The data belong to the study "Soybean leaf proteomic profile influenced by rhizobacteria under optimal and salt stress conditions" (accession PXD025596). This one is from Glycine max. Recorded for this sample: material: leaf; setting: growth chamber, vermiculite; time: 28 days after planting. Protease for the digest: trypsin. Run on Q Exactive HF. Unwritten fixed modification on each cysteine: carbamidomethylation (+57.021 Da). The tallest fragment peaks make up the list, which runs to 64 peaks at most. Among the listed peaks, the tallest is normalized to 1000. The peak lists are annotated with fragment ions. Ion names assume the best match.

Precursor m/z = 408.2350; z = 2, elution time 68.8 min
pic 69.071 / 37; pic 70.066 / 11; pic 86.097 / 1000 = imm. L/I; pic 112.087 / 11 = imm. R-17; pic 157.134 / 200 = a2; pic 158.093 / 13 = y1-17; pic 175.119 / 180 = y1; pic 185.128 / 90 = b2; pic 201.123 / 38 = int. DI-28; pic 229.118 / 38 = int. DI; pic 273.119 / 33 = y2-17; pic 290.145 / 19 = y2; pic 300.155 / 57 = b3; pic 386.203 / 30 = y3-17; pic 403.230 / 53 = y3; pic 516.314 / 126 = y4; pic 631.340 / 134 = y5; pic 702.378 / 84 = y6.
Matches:
- IADILDR (prob. 50%)
- IADIIDR (prob. 50%)
Mass alone cannot separate the I and L versions.
Neutral mass: 814.455 Da